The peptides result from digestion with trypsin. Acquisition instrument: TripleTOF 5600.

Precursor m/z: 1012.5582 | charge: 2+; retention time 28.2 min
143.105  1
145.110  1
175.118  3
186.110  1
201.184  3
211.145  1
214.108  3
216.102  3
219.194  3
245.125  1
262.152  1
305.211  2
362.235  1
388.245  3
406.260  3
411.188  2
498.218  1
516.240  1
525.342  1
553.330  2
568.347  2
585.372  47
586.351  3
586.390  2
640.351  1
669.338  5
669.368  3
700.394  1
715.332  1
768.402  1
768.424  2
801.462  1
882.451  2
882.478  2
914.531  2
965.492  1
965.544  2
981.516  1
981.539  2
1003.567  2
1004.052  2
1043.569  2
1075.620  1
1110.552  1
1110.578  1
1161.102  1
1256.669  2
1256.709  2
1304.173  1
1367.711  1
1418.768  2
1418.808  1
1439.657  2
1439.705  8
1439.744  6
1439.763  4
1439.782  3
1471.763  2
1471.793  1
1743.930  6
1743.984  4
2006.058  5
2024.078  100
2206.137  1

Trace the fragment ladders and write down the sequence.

The precursor m/z of 1012.5582 at charge 2+ translates to a neutral mass of 2023.102 Da.

Reading from the C-terminal end, the y series starts at water plus a proton (19.018):
y1 175.118: +156.100 = R
y2 262.152: +87.034 = S
y 585.372: +323.220 = a stretch of undetermined residues
y 700.394: +115.022 = D
y 914.531: +214.137 = a gap (could be L/I + T, in either order)
y 1043.569: +129.038 = E
y 1256.669: +213.100 = a gap (could be N + V, in either order)
y 1471.763: +215.094 = a gap (could be N + T, or Q + S, in either order)
From the end of the y ladder to the whole peptide (MH+): 552.35 = a stretch of undetermined residues

b series | from N-terminus | start H+ (1.007):
b1 406.260: +405.253 = T with the terminal +304.21
b2 553.330: +147.070 = F
b3 640.351: +87.021 = S
b4 768.424: +128.073 = Q
b5 882.451: +114.027 = N
b6 981.539: +99.088 = V
b7 1110.578: +129.039 = E
b 1439.744: +329.166 = a stretch of undetermined residues

Putting the steps together: [iTRAQ8plex]-TFSQNVE[gap 214.137]D[gap 323.220]SR. This is not a full sequence.

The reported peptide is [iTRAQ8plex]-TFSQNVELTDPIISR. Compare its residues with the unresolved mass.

LT accounts for the 214.137 gap (calc. 214.132).
PII accounts for the 323.220 gap (calc. 323.221).
Whole peptide: calculated 2023.089 Da, measured 2023.102.

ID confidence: 0.99
Fragment annotation:
- y1, 175.118
- y2-NH3, 245.125
- y2, 262.152
- whole tag, 305.211
- b1, 406.260
- a2, 525.342
- b2, 553.330
- y5-NH3, 568.347
- y5, 585.372
- b3, 640.351
- y6, 700.394
- b4, 768.424
- y7, 801.462
- b5, 882.451
- y8, 914.531
- b6, 981.539
- parent-H2O^2, 1003.567
- parent-NH3^2, 1004.052
- y9, 1043.569
- b7, 1110.578
- y11, 1256.669
- y12-NH3, 1367.711
- b10, 1439.744
- y13, 1471.763